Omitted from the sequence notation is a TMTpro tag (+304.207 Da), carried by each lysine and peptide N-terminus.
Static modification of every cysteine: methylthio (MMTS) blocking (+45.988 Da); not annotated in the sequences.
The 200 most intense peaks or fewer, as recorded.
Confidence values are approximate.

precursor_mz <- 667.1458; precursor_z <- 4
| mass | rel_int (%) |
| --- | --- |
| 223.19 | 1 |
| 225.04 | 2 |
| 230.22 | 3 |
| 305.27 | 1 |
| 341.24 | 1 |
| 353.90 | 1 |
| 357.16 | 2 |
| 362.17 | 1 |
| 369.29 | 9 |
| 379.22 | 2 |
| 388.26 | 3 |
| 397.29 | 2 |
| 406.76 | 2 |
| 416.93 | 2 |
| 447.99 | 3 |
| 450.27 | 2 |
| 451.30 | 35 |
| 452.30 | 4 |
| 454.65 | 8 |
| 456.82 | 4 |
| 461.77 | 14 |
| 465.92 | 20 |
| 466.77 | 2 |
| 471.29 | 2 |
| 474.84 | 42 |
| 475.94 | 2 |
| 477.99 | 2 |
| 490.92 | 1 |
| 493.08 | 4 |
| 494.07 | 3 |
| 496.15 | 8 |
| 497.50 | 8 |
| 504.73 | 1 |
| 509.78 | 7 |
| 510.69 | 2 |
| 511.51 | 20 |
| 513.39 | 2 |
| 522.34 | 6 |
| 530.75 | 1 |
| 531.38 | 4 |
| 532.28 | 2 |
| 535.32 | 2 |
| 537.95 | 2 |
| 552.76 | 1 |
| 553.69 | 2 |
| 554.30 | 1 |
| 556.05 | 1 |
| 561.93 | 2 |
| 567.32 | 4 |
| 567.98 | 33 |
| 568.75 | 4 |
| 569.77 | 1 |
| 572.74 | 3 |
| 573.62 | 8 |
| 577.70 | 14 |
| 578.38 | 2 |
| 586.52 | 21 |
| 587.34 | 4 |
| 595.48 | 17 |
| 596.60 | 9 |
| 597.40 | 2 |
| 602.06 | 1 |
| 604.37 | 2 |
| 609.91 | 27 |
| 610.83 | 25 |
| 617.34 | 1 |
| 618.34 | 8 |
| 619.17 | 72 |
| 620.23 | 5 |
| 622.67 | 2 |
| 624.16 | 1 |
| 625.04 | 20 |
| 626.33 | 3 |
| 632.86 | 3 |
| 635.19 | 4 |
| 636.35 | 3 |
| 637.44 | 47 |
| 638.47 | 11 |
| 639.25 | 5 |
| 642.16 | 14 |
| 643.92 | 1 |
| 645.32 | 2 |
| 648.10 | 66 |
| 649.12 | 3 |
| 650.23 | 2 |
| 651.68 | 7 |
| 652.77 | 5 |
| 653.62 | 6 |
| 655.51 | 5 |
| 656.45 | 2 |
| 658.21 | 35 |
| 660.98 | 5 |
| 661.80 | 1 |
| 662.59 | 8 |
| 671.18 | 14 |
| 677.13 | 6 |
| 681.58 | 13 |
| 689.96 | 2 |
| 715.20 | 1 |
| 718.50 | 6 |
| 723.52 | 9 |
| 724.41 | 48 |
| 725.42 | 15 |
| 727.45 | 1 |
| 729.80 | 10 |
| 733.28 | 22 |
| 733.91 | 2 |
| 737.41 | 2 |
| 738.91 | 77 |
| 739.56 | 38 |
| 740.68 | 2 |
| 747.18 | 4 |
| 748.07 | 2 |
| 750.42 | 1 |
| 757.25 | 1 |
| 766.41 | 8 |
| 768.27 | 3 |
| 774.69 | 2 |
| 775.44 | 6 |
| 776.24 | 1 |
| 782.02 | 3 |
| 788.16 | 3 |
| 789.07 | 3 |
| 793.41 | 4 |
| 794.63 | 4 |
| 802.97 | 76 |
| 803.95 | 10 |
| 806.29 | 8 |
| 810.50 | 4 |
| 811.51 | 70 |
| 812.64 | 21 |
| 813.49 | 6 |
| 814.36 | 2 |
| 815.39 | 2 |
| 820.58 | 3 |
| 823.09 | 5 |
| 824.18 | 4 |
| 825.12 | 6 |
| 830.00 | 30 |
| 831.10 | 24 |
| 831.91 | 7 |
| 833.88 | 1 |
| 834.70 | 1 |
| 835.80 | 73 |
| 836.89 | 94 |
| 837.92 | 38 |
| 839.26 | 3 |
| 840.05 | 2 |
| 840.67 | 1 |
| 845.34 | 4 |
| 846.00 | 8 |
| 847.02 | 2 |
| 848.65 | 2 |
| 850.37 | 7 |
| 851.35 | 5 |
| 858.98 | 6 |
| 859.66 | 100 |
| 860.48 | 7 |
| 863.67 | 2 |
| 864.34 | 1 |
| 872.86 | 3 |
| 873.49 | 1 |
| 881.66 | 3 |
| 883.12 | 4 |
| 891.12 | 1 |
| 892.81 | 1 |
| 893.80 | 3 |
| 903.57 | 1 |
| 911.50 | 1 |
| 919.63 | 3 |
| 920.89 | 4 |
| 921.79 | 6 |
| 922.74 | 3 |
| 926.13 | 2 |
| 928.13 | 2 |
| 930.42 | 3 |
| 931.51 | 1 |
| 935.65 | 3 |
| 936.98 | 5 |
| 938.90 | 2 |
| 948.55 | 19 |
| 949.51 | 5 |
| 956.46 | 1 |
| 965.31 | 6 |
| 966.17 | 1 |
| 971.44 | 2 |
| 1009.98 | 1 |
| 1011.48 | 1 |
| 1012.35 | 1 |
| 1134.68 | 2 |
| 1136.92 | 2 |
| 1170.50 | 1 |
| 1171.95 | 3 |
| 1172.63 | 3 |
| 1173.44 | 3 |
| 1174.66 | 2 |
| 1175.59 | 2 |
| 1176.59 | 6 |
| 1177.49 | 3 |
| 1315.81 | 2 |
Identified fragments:
mz,ion
451.30,y1 +K
637.44,y2 +W
724.41,y3 +S
811.51,y4 +S
948.55,y5 +H
474.84,y5²⁺
595.48,y7²⁺ +QL
369.29,b1²⁺ +K
461.77,b3²⁺ +GQ
567.98,b5²⁺ +VI
681.58,b7²⁺ +NL
738.91,b8²⁺ +D
802.97,b9²⁺ +Q
859.66,b10²⁺ +L
648.10,b12³⁺ +HS
586.52,y7-H2O²⁺
511.51,b4²⁺ or y10³⁺
625.04,b6²⁺ or y13³⁺
452.30,y1 iso1
638.47,y2 iso1
725.42,y3 iso1
812.64,y4 iso1
949.51,y5 iso1
Possible identities:
  KGQVINLDQLHSSWK [0.99]
Modifications: only the fixed ones
Monoisotopic mass: 2664.5533 Da
Mass error: +0.3 ppm
Bonds covered: 11 of 14
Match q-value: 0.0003
Measured neutral mass: 2664.554 Da
Order taken from the database: G2-Q3, V4-I5, N6-L7

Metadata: The sample was taken from Homo sapiens. The sample: strain: neuroblastoma cell line expressing inducible ALK-BirA*; material: cells; extract: streptavidin pull-down of biotinylated proteins. enzyme=trypsin. Precursors were fragmented using CID; instrument: Orbitrap Fusion Lumos. Fragment m/z values are accurate only to about 0.5.